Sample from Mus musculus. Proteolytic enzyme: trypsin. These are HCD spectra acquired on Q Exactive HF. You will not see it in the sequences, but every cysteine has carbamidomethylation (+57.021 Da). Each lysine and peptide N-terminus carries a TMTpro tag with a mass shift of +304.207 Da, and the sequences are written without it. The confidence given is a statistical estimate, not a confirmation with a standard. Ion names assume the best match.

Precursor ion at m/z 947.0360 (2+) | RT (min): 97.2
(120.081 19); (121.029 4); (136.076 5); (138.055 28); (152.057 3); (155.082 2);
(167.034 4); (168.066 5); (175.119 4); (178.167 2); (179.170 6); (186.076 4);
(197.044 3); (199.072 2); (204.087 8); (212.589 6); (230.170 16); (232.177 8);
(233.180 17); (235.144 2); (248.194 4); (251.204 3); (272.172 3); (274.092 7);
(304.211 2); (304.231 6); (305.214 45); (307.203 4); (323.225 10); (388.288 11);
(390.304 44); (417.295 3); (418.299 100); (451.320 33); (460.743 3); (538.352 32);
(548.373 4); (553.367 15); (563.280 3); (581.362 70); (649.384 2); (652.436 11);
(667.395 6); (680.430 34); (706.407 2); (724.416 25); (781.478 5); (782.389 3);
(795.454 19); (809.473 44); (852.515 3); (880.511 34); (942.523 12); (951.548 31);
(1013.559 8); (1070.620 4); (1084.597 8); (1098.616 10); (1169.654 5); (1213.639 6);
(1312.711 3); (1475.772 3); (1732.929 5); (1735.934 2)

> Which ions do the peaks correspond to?
120.081 = imm F; 136.076 = imm Y; 305.214 = intact tag; 390.304 = a1; 418.299 = b1; 451.320 = y1; 538.352 = y2; 553.367 = a2; 581.362 = b2; 649.384 = y3-H2O; 652.436 = a3; 667.395 = y3; 680.430 = b3; 706.407 = y4-H2O; 724.416 = y4; 781.478 = a4; 795.454 = y5; 809.473 = b4; 852.515 = a5; 880.511 = b5; 942.523 = y6; 951.548 = b6; 1013.559 = y7; 1070.620 = a7; 1084.597 = y8; 1098.616 = b7; 1169.654 = b8; 1213.639 = y9; 1312.711 = y10; 1475.772 = y11

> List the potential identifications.
LYVEAAFAGESK
Posterior probability: 0.99

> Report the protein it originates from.
Neprilysin (Mme, Q61391), residues 426 to 437.